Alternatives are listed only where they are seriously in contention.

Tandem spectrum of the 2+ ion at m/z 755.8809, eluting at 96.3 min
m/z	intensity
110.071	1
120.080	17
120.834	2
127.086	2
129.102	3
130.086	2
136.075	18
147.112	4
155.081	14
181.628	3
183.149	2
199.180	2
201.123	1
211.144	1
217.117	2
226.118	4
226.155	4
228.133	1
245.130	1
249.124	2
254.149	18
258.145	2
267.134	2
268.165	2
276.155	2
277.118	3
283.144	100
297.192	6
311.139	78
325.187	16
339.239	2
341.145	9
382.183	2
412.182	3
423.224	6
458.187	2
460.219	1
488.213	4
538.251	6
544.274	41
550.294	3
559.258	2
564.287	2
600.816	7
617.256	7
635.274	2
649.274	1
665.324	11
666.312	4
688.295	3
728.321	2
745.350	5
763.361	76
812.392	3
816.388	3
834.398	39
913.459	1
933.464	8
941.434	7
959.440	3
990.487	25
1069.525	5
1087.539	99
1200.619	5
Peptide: FYLPGVAPQDFEK 0.99
Chemical formula: C73H103N15O20; Explained intensity: 90%; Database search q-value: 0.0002
Labelled peaks:
m/z 147.112: y1
m/z 276.155: y2
m/z 423.224: y3
m/z 538.251: y4
m/z 666.312: y5
m/z 763.361: y6
m/z 382.183: y6 2+
m/z 834.398: y7
m/z 933.464: y8
m/z 990.487: y9
m/z 1087.539: y10
m/z 544.274: y10 2+
m/z 1200.619: y11
m/z 600.816: y11 2+
m/z 311.139: b2
m/z 129.102: y1-H2O
m/z 130.086: y1-NH3
m/z 258.145: y2-H2O
m/z 745.350: y6-H2O
m/z 816.388: y7-H2O
m/z 1069.525: y10-H2O
m/z 283.144: a2
m/z 127.086: int. PG-CO
m/z 155.081: int. PG
m/z 183.149: int. LP-CO
m/z 211.144: int. LP
m/z 226.118: int. PQ
m/z 228.133: int. GVA
m/z 249.124: int. FE-CO
m/z 254.149: int. PGV
m/z 268.165: int. LPG
m/z 277.118: int. FE
m/z 325.187: int. PGVA
m/z 341.145: int. PQD
m/z 412.182: int. APQD
m/z 488.213: int. PQDF
m/z 550.294: int. PGVAPQ
m/z 617.256: int. PQDFE
m/z 120.080: imm F
m/z 136.075: imm Y

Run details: Sample organism: Arabidopsis thaliana. Sample details: genotype: DCS2 overexpression (YFP tag); treatment: immunoprecipitation bait DCS2 (YFP tag). Cleaved with trypsin. Run on Orbitrap Fusion, fragmented with HCD.